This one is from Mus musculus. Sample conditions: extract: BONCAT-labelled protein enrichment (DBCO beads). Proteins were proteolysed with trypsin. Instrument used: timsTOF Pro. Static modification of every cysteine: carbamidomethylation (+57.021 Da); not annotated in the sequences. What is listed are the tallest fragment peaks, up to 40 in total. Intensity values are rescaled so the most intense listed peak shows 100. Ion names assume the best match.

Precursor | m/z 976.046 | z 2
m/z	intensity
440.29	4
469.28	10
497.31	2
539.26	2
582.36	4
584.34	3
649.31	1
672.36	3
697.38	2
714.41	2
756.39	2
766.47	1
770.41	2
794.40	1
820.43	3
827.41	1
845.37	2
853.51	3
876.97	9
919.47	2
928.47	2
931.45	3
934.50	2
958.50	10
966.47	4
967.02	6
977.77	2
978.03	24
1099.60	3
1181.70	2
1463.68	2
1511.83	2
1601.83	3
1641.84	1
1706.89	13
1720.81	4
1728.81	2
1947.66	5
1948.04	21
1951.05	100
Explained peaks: 469.28 y4+, 876.97 y18++, 582.36 y5+, 440.29 b4+, 820.43 y17++, 584.34 b6+, 853.51 y8+, 770.41 b8+, 1511.83 y16+, 928.47 b10+, 1181.70 y12+, 497.31 b5+, 766.47 y7+, 827.41 b9+
First choice: VVLQGSGEGTGLSALLPQPK
Confidence in the match: 99%
Molecular formula: C86H147N23O28 | Calculated mass: 1950.0786 Da | Bond coverage: 12 of 19 | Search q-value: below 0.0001 | Precursor neutral mass: 1950.077 Da